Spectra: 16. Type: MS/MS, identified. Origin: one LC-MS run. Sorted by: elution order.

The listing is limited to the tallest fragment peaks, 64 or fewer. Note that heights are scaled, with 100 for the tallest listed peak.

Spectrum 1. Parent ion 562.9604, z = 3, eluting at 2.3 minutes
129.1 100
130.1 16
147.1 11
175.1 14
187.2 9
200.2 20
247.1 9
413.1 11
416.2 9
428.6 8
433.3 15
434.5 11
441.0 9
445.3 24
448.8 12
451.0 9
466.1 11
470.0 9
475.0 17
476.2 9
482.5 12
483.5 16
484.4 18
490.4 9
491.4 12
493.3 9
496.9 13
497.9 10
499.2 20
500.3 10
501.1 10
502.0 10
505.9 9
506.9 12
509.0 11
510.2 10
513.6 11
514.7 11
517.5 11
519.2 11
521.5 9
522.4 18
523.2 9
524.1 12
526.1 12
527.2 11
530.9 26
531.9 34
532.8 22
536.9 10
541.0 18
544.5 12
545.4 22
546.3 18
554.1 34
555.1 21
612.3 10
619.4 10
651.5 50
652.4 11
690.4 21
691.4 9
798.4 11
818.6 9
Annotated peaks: y1-H2O 129.1, y1 147.1, b2 187.2, y4 433.3, y9++ 445.3, b10++ 499.2, b6 612.3, y6 619.4, y13++ 651.5, y7 690.4, y7 iso1 691.4, b8 798.4, y8 818.6
Likeliest peptide: ADAKPEADAKAADSAKK (near certain, 99%)
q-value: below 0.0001
Protein: FKBP-type peptidyl-prolyl cis-trans isomerase FkpA (fkpA, P65765)
Measured neutral mass: 1685.859 Da

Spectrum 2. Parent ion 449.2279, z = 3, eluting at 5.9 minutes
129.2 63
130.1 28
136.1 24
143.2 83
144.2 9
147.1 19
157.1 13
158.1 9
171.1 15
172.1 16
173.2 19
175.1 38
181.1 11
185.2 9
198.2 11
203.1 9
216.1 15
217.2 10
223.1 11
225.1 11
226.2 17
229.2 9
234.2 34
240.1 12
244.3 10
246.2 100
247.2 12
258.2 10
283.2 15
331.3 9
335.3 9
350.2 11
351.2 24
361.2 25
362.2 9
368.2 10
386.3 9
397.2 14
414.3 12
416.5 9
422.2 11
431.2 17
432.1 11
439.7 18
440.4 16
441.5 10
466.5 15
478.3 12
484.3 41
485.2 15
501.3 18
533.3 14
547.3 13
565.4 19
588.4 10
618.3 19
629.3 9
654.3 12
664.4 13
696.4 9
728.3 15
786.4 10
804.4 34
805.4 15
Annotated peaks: a2 143.2, y1-H2O 157.1, b2 171.1, y1 175.1, y2 246.2, y3 361.2, b4-NH3 397.2, b4 414.3, y4-NH3 431.2, b10-H2O++ 484.3, y5 547.3, y11++ 588.4, y6 618.3, b7 728.3, y8 804.4, y8 iso1 805.4
Likeliest peptide: GLNEKGEAVSDAR (near certain, 99%)
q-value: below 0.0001
Protein: Altronate oxidoreductase (uxaB, P0A6L8)
Measured neutral mass: 1344.662 Da

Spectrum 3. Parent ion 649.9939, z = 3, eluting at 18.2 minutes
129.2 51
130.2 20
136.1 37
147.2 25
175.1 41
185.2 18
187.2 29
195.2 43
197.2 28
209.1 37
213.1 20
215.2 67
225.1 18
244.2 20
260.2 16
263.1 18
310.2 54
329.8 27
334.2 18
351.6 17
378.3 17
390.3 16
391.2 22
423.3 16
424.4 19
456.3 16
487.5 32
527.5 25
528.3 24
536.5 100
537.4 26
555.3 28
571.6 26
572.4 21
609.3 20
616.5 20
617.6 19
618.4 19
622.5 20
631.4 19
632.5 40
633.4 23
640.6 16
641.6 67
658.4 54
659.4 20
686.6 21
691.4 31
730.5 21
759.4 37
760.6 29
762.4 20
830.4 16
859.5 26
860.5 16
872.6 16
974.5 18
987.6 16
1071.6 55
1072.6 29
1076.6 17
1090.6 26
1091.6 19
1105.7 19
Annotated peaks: y1 147.2, y5++ or y8+++ 329.8, b4 456.3, b5 555.3, y5 658.4, y5 iso1 659.4, y6 759.4, b8 830.4, y7 872.6, y8 987.6, b10 1076.6
Likeliest peptide: RVEAVM[+15.9949]AGMDITPEREK (very likely, 90%); or RVEAVMAGM[+15.9949]DITPEREK (long shot, 10%)
These differ only in where the modification sits.
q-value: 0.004
Protein: Putative ABC transporter arginine-binding protein 2 (artI, P30859)
Measured neutral mass: 1946.960 Da

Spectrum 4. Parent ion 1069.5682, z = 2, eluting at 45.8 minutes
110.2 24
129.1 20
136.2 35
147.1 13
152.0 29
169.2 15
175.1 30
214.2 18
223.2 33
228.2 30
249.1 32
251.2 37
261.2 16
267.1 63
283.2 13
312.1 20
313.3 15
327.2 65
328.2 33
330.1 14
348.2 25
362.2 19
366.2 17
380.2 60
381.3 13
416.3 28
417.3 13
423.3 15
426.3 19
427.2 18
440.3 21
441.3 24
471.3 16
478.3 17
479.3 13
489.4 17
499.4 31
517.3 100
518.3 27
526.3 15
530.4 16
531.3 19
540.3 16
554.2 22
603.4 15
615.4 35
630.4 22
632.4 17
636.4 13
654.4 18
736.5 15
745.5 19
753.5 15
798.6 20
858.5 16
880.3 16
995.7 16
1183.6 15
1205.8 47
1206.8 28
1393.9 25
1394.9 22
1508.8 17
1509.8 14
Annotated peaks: immonium H 110.2, y1 175.1, b2-H2O 249.1, b2 267.1, y3-H2O 327.2, b3-H2O 362.2, b3 380.2, b3 iso1 381.3, y4 416.3, a4 or y9-H2O++ 489.4, b4-H2O or y5-H2O 499.4, y5 or b4 517.3, y11++ 603.4, y6-NH3 615.4, b5 630.4, y6 632.4, y7 or b6 745.5, y8 858.5, y16++ 880.3, y9 995.7, y11 1205.8, y11 iso1 1206.8, y13 1393.9, y13 iso1 1394.9, y14 1508.8, y14 iso1 1509.8
Likeliest peptide: EHIHIDGMPLHIIDTAGLR (near certain, 98%)
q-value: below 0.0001
Protein: tRNA modification GTPase MnmE (mnmE, Q8XB41)
Measured neutral mass: 2137.122 Da

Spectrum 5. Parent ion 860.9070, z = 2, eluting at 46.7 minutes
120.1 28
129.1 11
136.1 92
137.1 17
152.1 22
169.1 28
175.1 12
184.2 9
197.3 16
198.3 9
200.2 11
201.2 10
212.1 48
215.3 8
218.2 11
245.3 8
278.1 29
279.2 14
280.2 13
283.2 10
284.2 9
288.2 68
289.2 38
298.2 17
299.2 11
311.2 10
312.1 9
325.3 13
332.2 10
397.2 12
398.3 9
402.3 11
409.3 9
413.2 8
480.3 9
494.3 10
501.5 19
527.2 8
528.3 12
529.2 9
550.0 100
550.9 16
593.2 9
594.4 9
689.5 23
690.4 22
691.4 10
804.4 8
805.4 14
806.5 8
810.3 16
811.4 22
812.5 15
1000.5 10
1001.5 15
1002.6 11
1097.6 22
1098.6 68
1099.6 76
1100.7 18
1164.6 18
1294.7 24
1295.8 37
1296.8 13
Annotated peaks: y1-H2O 129.1, y2-H2O 200.2, y2 218.2, y4 402.3, y11 1164.6
Likeliest peptide: MTPNIGDMC[+57.0215]EVALAAK (very likely, 90%)
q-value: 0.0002
Protein: NAD-dependent dihydropyrimidine dehydrogenase subunit PreA (preA, Q8X643)
Measured neutral mass: 1719.799 Da

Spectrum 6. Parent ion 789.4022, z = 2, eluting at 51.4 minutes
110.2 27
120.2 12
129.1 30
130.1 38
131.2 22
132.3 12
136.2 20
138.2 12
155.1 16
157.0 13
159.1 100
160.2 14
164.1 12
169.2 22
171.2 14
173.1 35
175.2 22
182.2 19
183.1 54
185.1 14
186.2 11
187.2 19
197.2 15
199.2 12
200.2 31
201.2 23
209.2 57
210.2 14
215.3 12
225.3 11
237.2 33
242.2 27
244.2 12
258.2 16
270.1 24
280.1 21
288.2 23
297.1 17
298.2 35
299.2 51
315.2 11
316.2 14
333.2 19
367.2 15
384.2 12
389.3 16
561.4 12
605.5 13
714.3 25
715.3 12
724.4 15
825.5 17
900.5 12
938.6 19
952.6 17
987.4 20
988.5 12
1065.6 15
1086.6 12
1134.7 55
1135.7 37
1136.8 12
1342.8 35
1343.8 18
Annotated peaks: immonium Y 136.2, y1-H2O 157.0, immonium W 159.1, y1 175.2, y2-H2O 258.2, a2 288.2, b2-H2O 298.2, b2 316.2, y3 389.3, y5 561.4, y6 724.4, y7 825.5, y8 938.6, y10 1134.7, y10 iso1 1135.7
Likeliest peptide: EWQPVLTYGDLTR (near certain, 99%)
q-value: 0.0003
Protein: UDP-N-acetylenolpyruvoylglucosamine reductase (murB, Q8X711)
Measured neutral mass: 1576.790 Da

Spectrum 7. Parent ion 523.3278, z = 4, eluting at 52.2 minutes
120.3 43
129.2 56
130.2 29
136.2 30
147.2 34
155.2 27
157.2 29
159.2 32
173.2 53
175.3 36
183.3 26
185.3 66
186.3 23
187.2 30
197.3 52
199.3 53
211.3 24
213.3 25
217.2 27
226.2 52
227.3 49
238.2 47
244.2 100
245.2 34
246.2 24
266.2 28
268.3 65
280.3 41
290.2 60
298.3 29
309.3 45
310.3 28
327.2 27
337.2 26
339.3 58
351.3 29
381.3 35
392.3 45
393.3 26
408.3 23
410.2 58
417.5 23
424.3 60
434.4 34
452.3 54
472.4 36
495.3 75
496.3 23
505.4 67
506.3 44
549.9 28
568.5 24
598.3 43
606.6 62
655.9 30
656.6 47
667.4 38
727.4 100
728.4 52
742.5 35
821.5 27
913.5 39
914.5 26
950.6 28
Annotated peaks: y1-H2O 129.2, y1 147.2, b2-H2O 155.2, b2 173.2, y10++ 549.9, b6 568.5, y11++ 606.6, y12++ 655.9, b7 667.4
Likeliest peptide: ATGKPLVLVLMNGRPLALVK (very likely, 90%)
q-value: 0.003
Protein: Periplasmic beta-glucosidase (bglX, P33363)
Measured neutral mass: 2089.282 Da

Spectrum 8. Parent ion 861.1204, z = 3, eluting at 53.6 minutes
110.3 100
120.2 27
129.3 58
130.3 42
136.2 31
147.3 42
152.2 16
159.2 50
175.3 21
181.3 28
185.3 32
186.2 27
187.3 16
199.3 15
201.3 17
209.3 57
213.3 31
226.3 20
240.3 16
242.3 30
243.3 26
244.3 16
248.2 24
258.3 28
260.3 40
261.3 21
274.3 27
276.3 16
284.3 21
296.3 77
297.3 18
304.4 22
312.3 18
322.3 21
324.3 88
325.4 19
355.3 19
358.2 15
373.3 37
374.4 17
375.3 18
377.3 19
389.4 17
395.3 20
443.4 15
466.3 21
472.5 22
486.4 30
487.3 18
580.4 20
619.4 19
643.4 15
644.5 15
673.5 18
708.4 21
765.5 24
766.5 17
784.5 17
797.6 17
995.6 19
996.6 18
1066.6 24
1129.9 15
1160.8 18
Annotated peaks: immonium H 110.3, immonium F 120.2, y1-H2O 129.3, y1 147.3, immonium W 159.2, y2-H2O 242.3, y2 260.3, a2 296.3, b2 324.3, y3 373.3, b3-H2O 377.3, b3 395.3, b4 466.3, y4 472.5, b5 580.4, y5 619.4, b6 708.4, b7 765.5, b14++ 797.6, b9 1066.6, y20++ 1129.9, y10 1160.8
Likeliest peptide: HWAANQGWDLNKDGQIQFVLLK (very likely, 90%)
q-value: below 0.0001
Protein: D-galactose/methyl-galactoside binding periplasmic protein MglB (mglB, P0AEE5)
Measured neutral mass: 2580.339 Da

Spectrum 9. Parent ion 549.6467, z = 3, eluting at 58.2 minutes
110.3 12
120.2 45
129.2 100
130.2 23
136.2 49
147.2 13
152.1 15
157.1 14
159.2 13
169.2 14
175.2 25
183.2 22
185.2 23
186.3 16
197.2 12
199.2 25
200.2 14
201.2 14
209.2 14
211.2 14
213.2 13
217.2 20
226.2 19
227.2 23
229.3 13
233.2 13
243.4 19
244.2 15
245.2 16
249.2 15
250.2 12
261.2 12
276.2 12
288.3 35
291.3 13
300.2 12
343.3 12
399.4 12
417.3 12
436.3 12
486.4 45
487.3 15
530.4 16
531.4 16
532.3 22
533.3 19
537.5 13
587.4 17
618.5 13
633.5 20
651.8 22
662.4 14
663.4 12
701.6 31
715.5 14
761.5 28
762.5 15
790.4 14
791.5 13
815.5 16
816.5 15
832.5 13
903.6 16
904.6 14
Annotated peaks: immonium F 120.2, immonium Y 136.2, y1-H2O 157.1, y1 175.2, y2 276.2, y4 486.4, y4 iso1 487.3, y5 633.5, y7 761.5, y7 iso1 762.5, b8 815.5, y8 832.5, y9 903.6
Likeliest peptide: LGYVTPLAAGAFPLTR (very likely, 90%)
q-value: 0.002
Protein: 3-demethoxyubiquinol 3-hydroxylase (ubiF, P75728)
Measured neutral mass: 1645.918 Da

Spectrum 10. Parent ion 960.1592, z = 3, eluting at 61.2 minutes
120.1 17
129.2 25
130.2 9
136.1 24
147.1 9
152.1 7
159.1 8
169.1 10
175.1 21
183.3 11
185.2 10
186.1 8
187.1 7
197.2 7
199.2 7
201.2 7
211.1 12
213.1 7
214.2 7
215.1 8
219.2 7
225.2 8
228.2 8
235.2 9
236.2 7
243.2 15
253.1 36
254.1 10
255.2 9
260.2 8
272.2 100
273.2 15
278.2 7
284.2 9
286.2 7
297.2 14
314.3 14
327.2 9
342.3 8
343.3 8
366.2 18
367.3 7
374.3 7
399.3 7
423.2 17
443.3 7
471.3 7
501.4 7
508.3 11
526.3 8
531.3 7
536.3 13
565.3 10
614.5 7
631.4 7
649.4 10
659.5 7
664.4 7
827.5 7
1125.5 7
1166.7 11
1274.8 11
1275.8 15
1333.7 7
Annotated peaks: immonium F 120.1, b2 129.2, immonium Y 136.1, y1 175.1, a3 215.1, b3-H2O 225.2, b3 243.2, y2 272.2, b4 342.3, b5 443.3, y5 614.5, y11 1333.7
Likeliest peptide: GANVTSDKGIIDFLNQYEEAVKVDPR (very likely, 90%)
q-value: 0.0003
Protein: Periplasmic beta-glucosidase (bglX, P33363)
Measured neutral mass: 2877.456 Da

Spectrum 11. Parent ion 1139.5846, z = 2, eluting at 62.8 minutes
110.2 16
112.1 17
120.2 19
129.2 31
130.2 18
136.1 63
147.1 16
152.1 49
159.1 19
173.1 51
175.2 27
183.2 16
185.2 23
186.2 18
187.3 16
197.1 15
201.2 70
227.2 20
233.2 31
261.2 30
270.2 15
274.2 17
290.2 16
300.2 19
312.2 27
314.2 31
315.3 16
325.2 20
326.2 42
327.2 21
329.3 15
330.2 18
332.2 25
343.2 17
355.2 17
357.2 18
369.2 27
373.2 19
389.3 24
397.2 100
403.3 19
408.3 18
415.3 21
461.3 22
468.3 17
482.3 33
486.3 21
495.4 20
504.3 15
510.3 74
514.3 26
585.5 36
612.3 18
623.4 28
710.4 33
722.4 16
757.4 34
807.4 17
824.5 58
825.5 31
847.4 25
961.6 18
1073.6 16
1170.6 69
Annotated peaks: immonium H 110.2, immonium F 120.2, y1-H2O 129.2, y1 147.1, a2 173.1, b2-H2O 183.2, b2 201.2, b3 314.2, y3 408.3, b4 461.3, a5 504.3, b5-H2O 514.3, y5 612.3, y7-NH3 807.4, y7 824.5, y7 iso1 825.5, y8 or b10 961.6
Likeliest peptide: TVLFAALTGSLENHPDGFNFK (very likely, 90%)
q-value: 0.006
Measured neutral mass: 2277.155 Da

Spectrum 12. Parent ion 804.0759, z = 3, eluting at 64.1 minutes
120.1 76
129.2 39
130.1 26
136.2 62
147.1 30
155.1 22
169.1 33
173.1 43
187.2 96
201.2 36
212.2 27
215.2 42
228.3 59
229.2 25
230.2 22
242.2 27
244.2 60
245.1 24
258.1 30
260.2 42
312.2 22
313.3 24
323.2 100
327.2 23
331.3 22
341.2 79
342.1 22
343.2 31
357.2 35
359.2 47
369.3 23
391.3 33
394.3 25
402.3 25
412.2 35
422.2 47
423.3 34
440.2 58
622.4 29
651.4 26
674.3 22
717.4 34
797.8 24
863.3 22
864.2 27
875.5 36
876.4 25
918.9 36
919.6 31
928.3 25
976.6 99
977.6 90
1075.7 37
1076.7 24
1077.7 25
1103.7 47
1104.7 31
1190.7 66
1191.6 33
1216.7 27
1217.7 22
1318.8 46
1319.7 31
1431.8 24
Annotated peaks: y1-H2O 129.2, immonium Y 136.2, y1 147.1, b2-H2O 169.1, b2 187.2, y2-H2O 228.3, b3 258.1, a4 331.3, b4-H2O 341.2, y3 343.2, b4 359.2, b5-H2O or y12+++ 440.2, y6 717.4, y15++ 863.3, y8 875.5, y8 iso1 876.4, y9 976.6, y10 1075.7, y10 iso1 1076.7, y11 1190.7, y11 iso1 1191.6, y12 1318.8, y12 iso1 1319.7, y13 1431.8
Likeliest peptide: EGATVVQMYLQDVTASMSRPVK (near certain, 99%)
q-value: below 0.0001
Protein: Periplasmic beta-glucosidase (bglX, P33363)
Measured neutral mass: 2409.206 Da

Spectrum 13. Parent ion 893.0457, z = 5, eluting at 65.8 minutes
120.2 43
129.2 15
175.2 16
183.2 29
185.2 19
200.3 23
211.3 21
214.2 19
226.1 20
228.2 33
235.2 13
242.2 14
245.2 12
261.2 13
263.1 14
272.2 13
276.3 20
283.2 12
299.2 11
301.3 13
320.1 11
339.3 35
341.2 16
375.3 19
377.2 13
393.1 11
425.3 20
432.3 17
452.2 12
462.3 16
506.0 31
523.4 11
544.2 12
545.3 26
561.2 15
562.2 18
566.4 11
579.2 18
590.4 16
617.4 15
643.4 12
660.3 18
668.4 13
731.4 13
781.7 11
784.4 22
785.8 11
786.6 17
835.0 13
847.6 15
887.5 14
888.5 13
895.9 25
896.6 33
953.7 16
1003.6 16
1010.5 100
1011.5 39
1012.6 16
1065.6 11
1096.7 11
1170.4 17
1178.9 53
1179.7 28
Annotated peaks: immonium F 120.2, y1 175.2, b2-H2O 185.2, y2 276.3, b3-H2O 299.2, b4 432.3, y4 462.3, y9++ 506.0, b5-H2O 561.2, b5-NH3 or y10++ 562.2, b5 579.2, y5 590.4, y7 784.4, y15++ 847.6, b9 1003.6, y9 1010.5, y9 iso1 1011.5, y21++ 1178.9
Likeliest peptide: TTNDM[+15.9949]PIVDPQGFDALNLFPLQINPHFTNALPEGHKGETR (very likely, 90%)
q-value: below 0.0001
Protein: Peptidase E (pepE, P0A7C7)
Measured neutral mass: 4460.192 Da

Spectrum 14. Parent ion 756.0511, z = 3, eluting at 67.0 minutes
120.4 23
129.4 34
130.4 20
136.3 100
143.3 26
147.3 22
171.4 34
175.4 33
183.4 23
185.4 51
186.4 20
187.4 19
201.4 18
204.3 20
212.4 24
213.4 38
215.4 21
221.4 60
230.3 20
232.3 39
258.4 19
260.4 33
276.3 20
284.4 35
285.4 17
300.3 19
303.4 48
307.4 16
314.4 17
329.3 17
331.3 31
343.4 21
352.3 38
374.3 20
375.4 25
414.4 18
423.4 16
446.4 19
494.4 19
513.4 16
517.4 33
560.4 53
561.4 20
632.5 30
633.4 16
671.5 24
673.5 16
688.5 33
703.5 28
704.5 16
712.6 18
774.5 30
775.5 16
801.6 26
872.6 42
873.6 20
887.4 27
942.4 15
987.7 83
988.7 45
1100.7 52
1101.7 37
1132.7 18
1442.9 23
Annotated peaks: immonium Y 136.3, y1 147.3, b4++ 212.4, b2 221.4, y2 276.3, b3 352.3, y3 375.4, b4 423.4, y9++ or b5 494.4, y5 560.4, y5 iso1 561.4, y6-NH3 671.5, y6 688.5, y7 801.6, y8 872.6, y8 iso1 873.6, y16++ 887.4, y9 987.7, y9 iso1 988.7, y10 1100.7, y10 iso1 1101.7, y13 1442.9
Likeliest peptide: YGMAAC[+57.0215]AVDNLIDALQGKVEK (very likely, 90%)
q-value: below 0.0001
Protein: Glyoxylate/hydroxypyruvate reductase B (tkrA, P58220)
Measured neutral mass: 2265.131 Da

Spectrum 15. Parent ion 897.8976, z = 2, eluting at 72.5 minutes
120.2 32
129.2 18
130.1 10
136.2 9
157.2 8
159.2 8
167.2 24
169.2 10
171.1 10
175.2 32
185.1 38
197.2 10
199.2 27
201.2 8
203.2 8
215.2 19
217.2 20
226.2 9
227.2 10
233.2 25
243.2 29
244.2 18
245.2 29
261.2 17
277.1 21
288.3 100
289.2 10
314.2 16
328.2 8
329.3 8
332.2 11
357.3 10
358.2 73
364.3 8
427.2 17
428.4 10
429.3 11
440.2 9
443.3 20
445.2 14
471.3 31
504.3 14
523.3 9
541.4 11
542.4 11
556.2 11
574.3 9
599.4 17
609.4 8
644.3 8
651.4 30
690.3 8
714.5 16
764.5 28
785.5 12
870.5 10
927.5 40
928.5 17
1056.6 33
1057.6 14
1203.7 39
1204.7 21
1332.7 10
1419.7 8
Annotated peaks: immonium F 120.2, immonium Y 136.2, y1-H2O 157.2, y1 175.2, a2 233.2, b2-H2O 243.2, b2 261.2, y2 288.3, b3-H2O 358.2, b4-H2O 445.2, y4 504.3, b5-H2O 574.3, y5 651.4, y6 764.5, y7 927.5, y7 iso1 928.5, y8 1056.6, y8 iso1 1057.6, y9 1203.7, y9 iso1 1204.7, y10 1332.7, y11 1419.7
Likeliest peptide: EMDSEFEYLFTDLR (near certain, 99%)
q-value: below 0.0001
Protein: PFL-like enzyme TdcE (tdcE, P42632)
Measured neutral mass: 1793.781 Da

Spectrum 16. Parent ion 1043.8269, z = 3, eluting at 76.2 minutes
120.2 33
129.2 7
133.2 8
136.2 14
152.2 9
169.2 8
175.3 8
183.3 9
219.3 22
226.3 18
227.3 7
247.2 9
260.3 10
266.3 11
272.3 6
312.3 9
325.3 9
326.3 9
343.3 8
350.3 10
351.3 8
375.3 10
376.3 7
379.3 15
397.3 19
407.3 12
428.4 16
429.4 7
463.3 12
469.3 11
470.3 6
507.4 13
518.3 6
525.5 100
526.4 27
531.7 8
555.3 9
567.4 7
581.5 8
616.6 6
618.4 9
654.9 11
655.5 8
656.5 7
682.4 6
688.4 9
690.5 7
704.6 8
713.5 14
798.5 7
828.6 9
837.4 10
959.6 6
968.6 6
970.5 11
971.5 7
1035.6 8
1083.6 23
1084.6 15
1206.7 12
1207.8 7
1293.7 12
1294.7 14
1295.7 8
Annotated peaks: immonium F 120.2, y1-H2O 129.2, a2 219.3, b2 247.2, y2 260.3, a3 379.3, b3 407.3, y4 428.4, y5-H2O 507.4, y5 525.5, y5 iso1 526.4, b11++ 654.9, b12++ 704.6, y7 713.5, y8 828.6, b7-H2O or y23+++ 837.4, y9 959.6, b8 970.5, b8 iso1 971.5, b9 1083.6, b9 iso1 1084.6, y22++ 1206.7
Likeliest peptide: FVC[+57.0215]VDPHDIPQVAFIDADMMDGMPPALK (near certain, 99%)
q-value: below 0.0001
Protein: Lactaldehyde reductase (fucO, P0A9S2)
Measured neutral mass: 3128.459 Da

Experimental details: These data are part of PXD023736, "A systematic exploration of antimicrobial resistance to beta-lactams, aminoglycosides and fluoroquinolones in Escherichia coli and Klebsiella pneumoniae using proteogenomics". The sample was obtained from Escherichia coli. Clinical Escherichia coli and Klebsiella pneumoniae isolates were profiled by whole genome sequencing, broth microdilution susceptibility testing and shotgun proteomics to see which antimicrobial resistance proteins can be detected by LC-MS/MS and explain resistance to beta-lactams, aminoglycosides and fluoroquinolones. Protein abundances, including porins, were compared between resistant and susceptible isolates. Experimental condition: material: cell pellet; medium: Mueller-Hinton II broth; time: overnight culture. Proteins were digested with trypsin. Fragmentation: HCD; instrument: Orbitrap Fusion Lumos. Fragment tolerance: 0.5 m/z.